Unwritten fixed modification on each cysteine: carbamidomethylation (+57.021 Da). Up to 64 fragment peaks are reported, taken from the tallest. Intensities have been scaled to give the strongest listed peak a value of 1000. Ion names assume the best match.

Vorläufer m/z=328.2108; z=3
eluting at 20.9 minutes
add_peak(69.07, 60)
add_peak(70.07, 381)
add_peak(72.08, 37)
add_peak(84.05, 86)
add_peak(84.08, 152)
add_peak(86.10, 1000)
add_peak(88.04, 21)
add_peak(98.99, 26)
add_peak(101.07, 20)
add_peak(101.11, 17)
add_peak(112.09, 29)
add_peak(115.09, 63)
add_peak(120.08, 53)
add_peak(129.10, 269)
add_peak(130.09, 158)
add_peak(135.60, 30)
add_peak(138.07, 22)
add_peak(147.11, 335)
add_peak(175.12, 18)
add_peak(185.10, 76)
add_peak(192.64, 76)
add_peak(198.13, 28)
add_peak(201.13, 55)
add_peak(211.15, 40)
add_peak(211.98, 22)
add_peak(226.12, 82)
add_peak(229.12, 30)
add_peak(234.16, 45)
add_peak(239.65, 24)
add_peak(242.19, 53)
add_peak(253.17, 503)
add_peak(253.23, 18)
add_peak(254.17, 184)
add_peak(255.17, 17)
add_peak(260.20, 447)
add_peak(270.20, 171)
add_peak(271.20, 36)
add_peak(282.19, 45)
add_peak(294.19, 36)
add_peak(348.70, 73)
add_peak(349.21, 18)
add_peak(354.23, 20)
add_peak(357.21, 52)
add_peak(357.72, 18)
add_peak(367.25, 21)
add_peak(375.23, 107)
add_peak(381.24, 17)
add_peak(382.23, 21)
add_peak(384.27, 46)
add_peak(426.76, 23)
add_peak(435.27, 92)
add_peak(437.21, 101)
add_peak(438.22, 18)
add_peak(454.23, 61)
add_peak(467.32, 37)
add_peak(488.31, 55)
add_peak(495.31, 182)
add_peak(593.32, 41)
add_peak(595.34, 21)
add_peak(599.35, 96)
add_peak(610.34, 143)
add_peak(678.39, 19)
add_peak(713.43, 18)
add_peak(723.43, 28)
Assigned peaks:
  70.07 immonium P
  84.05 immonium Q-NH3
  84.08 immonium K-NH3
  86.10 immonium L/I
  88.04 immonium D
  101.07 immonium Q
  101.11 immonium K
  112.09 immonium R-NH3
  129.10 y1-H2O
  130.09 y1-NH3
  135.60 b2 2+
  147.11 y1
  175.12 b3-H2O 2+
  198.13 internal PQ-CO
  201.13 internal ID-CO
  226.12 internal PQ
  229.12 internal ID
  239.65 b4-NH3 2+
  242.19 y2-H2O
  253.17 b2-NH3
  254.17 internal RP
  260.20 y2
  270.20 b2
  348.70 y6-NH3 2+
  357.21 y6 2+
  367.25 b3
  375.23 y3
  382.23 internal RPQ
  426.76 y7-NH3 2+
  435.27 y7 2+
  454.23 internal PQID
  467.32 a4
  488.31 y4
  495.31 b4
  599.35 y5-NH3
  713.43 y6
  723.43 b6
Proposed peptides:
1) IRPQIDLK 99%
Mods: none; Molecular formula: C44H79N13O12; Precursor error: +13.7 ppm; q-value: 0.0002; From protein: DNA-dependent protein kinase catalytic subunit (PRKDC, P78527); Residues: 256-263; Organism: Homo sapiens; Precursor neutral mass: 981.611 Da; Order not fixed by the main ion series: none

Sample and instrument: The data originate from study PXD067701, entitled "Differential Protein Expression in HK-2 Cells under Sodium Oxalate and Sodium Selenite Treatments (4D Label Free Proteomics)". The sample comes from Homo sapiens. Recorded for this sample: strain: HK-2; material: cells. Cleavage enzyme: trypsin. Precursors were fragmented using HCD; instrument: Q Exactive.